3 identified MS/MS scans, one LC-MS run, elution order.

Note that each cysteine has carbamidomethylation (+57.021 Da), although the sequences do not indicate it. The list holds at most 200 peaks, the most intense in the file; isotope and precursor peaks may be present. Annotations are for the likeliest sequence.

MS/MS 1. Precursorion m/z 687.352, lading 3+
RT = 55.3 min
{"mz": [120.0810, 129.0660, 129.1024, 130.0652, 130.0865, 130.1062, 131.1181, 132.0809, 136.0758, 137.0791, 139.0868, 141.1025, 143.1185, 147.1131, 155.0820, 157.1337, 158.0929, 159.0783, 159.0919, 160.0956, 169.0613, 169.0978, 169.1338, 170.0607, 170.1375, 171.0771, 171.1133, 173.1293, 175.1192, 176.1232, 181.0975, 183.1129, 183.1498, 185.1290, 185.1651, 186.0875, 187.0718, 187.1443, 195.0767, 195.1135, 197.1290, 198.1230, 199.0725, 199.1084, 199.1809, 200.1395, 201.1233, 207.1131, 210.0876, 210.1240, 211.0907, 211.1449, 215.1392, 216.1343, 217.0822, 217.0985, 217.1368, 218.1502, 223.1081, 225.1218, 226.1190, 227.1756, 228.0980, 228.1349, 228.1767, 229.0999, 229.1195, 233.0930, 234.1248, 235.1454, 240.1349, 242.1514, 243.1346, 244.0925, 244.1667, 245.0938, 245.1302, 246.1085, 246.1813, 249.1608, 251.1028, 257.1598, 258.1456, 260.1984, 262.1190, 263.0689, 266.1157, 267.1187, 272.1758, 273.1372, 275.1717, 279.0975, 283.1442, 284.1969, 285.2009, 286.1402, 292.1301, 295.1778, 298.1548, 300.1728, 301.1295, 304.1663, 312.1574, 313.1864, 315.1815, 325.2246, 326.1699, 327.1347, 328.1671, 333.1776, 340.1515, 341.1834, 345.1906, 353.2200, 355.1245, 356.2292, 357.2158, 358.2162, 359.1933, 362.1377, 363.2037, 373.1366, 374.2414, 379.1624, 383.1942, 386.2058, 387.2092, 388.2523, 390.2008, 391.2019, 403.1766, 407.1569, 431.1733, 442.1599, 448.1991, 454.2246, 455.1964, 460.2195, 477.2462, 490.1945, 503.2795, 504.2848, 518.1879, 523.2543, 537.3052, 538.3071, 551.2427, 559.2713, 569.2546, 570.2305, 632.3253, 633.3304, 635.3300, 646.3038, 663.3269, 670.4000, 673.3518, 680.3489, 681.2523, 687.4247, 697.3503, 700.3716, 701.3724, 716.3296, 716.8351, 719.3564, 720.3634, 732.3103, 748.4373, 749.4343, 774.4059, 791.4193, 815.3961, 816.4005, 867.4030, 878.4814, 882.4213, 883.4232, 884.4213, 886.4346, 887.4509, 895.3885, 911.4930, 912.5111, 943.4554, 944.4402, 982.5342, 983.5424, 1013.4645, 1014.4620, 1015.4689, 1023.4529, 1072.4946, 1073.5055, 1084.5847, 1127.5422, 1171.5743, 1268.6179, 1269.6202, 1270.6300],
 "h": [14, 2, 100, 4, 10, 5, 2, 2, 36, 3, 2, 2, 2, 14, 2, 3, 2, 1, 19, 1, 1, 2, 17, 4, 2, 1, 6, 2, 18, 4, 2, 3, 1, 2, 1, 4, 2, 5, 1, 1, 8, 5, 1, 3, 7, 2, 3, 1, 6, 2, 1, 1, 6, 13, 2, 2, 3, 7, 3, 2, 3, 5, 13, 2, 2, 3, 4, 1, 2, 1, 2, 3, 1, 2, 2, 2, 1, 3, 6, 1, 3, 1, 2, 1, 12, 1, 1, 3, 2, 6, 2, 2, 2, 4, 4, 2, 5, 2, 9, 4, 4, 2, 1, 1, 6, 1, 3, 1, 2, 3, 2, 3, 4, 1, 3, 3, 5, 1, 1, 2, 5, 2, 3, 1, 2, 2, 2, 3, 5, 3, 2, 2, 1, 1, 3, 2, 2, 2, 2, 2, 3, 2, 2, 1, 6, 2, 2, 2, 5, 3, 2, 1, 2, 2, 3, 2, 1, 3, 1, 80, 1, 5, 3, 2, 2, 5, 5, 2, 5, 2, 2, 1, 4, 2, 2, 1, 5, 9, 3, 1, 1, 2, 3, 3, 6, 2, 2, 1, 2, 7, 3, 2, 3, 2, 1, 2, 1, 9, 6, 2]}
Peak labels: 129.10 = y1-H2O; 136.08 = immonium Y; 159.09 = immonium W; 147.11 = y1; 120.08 = immonium F; 216.13 = b2; 130.09 = y1-NH3; 1268.62 = y11; 246.18 = y2; 537.31 = y4; 943.46 = y8; 1269.62 = y11 isotope; 569.25 = int. PVEGAD; 700.37 = y5; 357.22 = y3-NH3; 130.11 = y1-H2O isotope; 363.20 = b3; 198.12 = b2-H2O; 345.19 = b3-H2O; 815.40 = y6; 374.24 = y3; 199.11 = b2-NH3; 1072.49 = y9; 356.23 = y3-H2O; 326.17 = int. PVE; 217.14 = b2 isotope; 448.20 = int. FNW; 701.37 = y5 isotope; 391.20 = int. YQV; 663.33 = b5; 137.08 = immonium Y isotope; 244.09 = int. GAD; 387.21 = b6-H2O++; 1270.63 = y11 2nd isotope; 455.20 = int. YYQ; 1073.51 = y9 isotope; 646.30 = b5-NH3; 383.19 = int. PVEG; 635.33 = a5; 477.25 = b4; 460.22 = b4-NH3; 538.31 = y4 isotope; 816.40 = y6 isotope; 373.14 = int. EGAD; 286.14 = int. VEG; 407.16 = int. GADY; 791.42 = b6; 160.10 = immonium W isotope; 886.43 = y7; 1171.57 = y10; 442.16 = int. DYY; 325.22 = int. KPV; 358.22 = y3-NH3 isotope
Proposed sequence: SKFNWKPVEGADYYQVK via the M+1 peak
Confidence: very high
Theoretical neutral mass: 2058.0211 Da
Cleavages seen: 15 of 16
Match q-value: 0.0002

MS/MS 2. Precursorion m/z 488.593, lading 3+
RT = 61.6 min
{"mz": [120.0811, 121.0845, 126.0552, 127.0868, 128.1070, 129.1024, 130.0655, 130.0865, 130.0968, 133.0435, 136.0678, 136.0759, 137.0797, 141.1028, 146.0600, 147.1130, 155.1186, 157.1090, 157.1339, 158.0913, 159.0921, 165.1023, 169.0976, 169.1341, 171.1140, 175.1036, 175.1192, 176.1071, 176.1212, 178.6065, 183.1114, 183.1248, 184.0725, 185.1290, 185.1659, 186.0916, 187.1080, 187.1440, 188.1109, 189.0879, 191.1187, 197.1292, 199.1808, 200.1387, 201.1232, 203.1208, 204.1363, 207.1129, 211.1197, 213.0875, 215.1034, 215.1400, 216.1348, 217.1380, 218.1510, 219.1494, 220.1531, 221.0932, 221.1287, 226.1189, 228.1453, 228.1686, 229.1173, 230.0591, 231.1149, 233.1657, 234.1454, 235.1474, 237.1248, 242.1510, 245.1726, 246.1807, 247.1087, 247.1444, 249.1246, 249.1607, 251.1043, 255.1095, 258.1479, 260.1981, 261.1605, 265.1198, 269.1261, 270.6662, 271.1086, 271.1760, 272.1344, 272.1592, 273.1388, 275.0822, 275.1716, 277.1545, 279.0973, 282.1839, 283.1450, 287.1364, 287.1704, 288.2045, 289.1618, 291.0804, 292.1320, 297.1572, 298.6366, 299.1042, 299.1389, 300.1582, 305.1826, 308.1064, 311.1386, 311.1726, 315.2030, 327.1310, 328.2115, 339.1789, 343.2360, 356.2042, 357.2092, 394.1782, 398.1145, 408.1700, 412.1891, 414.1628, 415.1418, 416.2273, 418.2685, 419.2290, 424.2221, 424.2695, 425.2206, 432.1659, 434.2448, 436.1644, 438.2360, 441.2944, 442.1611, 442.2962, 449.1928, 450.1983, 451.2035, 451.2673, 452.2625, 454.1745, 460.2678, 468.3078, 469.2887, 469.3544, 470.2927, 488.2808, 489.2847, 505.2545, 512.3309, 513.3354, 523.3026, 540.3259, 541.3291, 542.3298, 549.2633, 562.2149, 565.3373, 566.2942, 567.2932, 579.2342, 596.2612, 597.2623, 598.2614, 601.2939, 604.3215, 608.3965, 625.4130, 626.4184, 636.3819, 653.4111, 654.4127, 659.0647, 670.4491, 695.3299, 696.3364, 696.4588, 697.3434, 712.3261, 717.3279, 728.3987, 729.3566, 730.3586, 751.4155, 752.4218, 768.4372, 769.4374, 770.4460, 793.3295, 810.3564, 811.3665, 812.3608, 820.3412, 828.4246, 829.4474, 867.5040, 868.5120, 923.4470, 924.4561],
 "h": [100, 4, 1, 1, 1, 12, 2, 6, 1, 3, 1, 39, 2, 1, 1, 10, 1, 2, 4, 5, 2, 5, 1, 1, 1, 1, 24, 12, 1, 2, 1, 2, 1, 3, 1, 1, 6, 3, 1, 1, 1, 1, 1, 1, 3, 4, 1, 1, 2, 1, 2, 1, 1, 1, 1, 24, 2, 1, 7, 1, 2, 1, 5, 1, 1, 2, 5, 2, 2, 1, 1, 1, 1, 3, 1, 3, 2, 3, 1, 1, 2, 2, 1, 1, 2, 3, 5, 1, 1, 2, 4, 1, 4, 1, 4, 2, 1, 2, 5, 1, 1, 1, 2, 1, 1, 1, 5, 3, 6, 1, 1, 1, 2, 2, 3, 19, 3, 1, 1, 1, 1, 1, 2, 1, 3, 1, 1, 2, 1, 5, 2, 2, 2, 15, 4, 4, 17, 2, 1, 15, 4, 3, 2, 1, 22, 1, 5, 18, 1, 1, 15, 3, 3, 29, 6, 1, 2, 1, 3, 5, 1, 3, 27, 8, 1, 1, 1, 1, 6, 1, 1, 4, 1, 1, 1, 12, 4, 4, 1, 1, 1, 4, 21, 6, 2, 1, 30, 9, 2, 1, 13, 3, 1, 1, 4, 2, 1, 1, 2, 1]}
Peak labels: 120.08 = immonium F; 768.44 = b7; 540.33 = b5; 596.26 = y4; 219.15 = int. VF-CO; 175.12 = y1; 469.29 = b4; 356.20 = b3; 449.19 = y3; 512.33 = a5; 441.29 = a4; 810.36 = y6; 695.33 = y5; 769.44 = b7 isotope; 597.26 = y4 isotope; 187.11 = int. DV-CO; 541.33 = b5 isotope; 625.41 = a6; 272.13 = y2-NH3; 289.16 = y2; 158.09 = y1-NH3; 229.12 = int. LD; 470.29 = b4 isotope; 432.17 = y3-NH3; 452.26 = b4-NH3; 653.41 = b6; 442.30 = a4 isotope; 696.34 = y5 isotope; 121.08 = immonium F isotope; 157.13 = int. LA-CO; 357.21 = b3 isotope; 579.23 = y4-NH3; 201.12 = int. LD-CO; 247.14 = int. VF; 133.04 = immonium C(cam); 513.34 = a5 isotope; 308.11 = int. FC; 185.13 = int. LA; 811.37 = y6 isotope; 523.30 = b5-NH3; 751.42 = b7-NH3; 923.45 = y7; 220.15 = int. VF-CO isotope; 211.12 = b2-NH3; 328.21 = a3; 450.20 = y3 isotope; 157.11 = y1-H2O; 178.61 = b3++; 275.08 = int. CN; 228.15 = b2; 339.18 = b3-NH3; 215.10 = int. DV; 298.64 = y4++; 770.45 = b7 2nd isotope; 793.33 = y6-NH3; 176.12 = y1 isotope; 752.42 = b7-NH3 isotope; 300.16 = int. ALD; 867.50 = b8; 626.42 = a6 isotope; 924.46 = y7 isotope; 598.26 = y4 2nd isotope; 270.67 = b5++; 654.41 = b6 isotope; 299.14 = y4++ isotope; 188.11 = int. DV-CO isotope; 451.20 = y3 2nd isotope; 697.34 = y5 2nd isotope; 636.38 = b6-NH3; 542.33 = b5 2nd isotope; 868.51 = b8 isotope; 242.15 = int. QL; 273.14 = y2-NH3 isotope
Proposed sequence: RAQLALDVFCNR via the M+1 peak
Confidence: very high
Theoretical neutral mass: 1461.7511 Da
Cleavages seen: 10 of 11
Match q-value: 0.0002

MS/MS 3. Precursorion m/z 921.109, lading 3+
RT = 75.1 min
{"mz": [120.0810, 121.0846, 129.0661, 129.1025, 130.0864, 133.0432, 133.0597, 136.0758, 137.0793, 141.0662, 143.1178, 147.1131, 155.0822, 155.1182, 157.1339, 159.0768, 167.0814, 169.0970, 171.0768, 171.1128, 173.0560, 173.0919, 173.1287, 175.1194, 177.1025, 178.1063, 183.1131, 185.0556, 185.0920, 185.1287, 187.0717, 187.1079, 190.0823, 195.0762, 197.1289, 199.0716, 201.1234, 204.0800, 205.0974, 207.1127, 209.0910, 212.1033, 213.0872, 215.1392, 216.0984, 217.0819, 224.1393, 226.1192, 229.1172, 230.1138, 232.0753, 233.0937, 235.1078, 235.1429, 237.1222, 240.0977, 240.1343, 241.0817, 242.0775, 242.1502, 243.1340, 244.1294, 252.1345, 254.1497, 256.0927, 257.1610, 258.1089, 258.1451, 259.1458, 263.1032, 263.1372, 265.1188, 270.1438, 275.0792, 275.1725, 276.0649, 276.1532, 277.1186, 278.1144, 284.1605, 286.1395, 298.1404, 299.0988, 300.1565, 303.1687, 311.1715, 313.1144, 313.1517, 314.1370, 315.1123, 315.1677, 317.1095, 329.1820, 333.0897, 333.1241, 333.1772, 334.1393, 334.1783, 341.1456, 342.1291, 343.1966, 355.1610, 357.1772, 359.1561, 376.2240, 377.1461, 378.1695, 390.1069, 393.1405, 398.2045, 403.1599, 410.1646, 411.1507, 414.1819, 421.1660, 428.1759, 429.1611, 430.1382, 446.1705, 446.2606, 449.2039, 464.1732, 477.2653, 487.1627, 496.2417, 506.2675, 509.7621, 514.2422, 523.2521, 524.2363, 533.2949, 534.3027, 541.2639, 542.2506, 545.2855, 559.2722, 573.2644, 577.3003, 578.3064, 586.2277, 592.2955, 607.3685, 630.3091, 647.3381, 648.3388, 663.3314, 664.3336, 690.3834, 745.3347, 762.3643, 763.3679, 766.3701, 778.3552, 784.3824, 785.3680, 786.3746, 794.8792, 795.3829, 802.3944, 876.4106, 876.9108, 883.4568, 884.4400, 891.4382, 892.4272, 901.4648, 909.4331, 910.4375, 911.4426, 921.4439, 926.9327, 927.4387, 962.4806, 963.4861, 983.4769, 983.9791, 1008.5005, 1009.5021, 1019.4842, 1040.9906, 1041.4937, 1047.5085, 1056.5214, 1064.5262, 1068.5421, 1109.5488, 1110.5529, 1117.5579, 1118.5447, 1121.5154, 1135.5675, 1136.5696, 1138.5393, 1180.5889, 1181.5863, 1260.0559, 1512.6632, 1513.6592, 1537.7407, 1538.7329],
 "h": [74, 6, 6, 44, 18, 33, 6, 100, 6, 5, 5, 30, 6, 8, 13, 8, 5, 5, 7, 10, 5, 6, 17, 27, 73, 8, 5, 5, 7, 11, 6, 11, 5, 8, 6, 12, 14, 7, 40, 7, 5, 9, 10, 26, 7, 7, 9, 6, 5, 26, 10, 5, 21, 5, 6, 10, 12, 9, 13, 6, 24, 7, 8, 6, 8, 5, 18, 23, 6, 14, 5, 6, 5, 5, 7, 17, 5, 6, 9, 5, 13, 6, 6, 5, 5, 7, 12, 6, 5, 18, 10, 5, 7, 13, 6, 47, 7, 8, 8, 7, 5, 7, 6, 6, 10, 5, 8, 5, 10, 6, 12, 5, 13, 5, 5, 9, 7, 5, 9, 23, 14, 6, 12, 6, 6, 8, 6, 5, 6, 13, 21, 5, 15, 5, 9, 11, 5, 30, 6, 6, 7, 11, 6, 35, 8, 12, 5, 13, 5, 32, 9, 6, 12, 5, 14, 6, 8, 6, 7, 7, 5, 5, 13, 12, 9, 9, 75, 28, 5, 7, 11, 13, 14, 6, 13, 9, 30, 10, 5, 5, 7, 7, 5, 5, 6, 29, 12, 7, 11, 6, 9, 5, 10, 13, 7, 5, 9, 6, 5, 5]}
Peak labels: 136.08 = immonium Y; 909.43 = y8; 120.08 = immonium F; 333.18 = y3; 129.10 = y1-H2O; 647.34 = y6; 133.04 = immonium C(cam); 762.36 = y7; 1008.50 = y9; 147.11 = y1; 1109.55 = y10; 910.44 = y8 isotope; 230.11 = a2; 446.26 = y4; 258.15 = y2-H2O; 235.11 = int. YA; 533.29 = y5; 258.11 = b2; 130.09 = y1-NH3; 315.11 = int. CAT-H2O; 173.13 = int. SI-CO; 276.06 = int. DC; 541.26 = b5-H2O; 449.20 = int. DVYA; 263.10 = int. FD; 201.12 = int. SI; 785.37 = b7-NH3; 286.14 = int. IGD; 1180.59 = y11; 157.13 = int. AI-CO; 884.44 = b8-NH3; 333.09 = int. GDC; 1110.55 = y10 isotope; 1118.54 = b10-NH3; 559.27 = b5; 185.13 = int. AI; 232.08 = int. CA; 315.17 = y3-H2O; 1009.50 = y9 isotope; 171.11 = int. IG; 240.10 = b2-H2O; 446.17 = int. IGDC; 428.18 = b4-H2O; 763.37 = y7 isotope; 1135.57 = b10; 241.08 = b2-NH3; 901.46 = b8; 1512.66 = y14; 334.18 = int. VYA; 648.34 = y6 isotope; 159.08 = int. GE-CO; 341.15 = b3-H2O; 378.17 = int. DVY; 1047.51 = b9-NH3; 204.08 = int. CA-CO; 1117.56 = b10-H2O; 802.39 = b7; 342.13 = b3-NH3; 244.13 = int. KD; 207.11 = int. YA-CO; 429.16 = b4-NH3; 1181.59 = y11 isotope; 630.31 = y6-NH3; 786.37 = b7-NH3 isotope; 187.07 = int. GE; 259.15 = y2-H2O isotope; 359.16 = b3; 242.15 = int. AIG; 155.08 = int. AT-H2O; 1513.66 = y14 isotope; 299.10 = int. DNS-H2O; 357.18 = int. AIGD; 333.12 = int. CAT; 121.08 = immonium F isotope; 496.24 = y9-NH3++; 137.08 = immonium Y isotope; 173.09 = int. AT; 377.15 = int. FDN; 183.11 = int. SI-H2O; 1064.53 = b9; 143.12 = int. IG-CO; 542.25 = b5-NH3; 784.38 = b7-H2O; 173.06 = int. GD; 300.16 = int. LGE; 263.14 = int. VY; 235.14 = int. VY-CO; 911.44 = y8 2nd isotope; 745.33 = y7-NH3; 276.15 = y2; 534.30 = y5 isotope; 883.46 = b8-H2O; 343.20 = int. KDV; 317.11 = int. DNS; 1136.57 = b10 isotope
Proposed sequence: QETSIKDVYAIGDCATVFDNSLGEK via the M+1 peak
Confidence: very high
Theoretical neutral mass: 2759.2960 Da
Cleavages seen: 19 of 24
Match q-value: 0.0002

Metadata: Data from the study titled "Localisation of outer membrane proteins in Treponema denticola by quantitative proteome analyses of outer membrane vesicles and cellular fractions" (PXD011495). Sample origin: Treponema denticola ATCC 35405. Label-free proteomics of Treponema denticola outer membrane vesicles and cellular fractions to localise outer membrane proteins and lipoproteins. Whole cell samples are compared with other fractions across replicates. SDS-PAGE for 6 min, in-gel trypsin digestion, Orbitrap (Q Exactive) LC-MS/MS, label-free quantification with MaxQuant. Conditions of this sample: strain: ATCC 35405. Proteolysis: trypsin. Instrument: Q Exactive (fragmentation by HCD).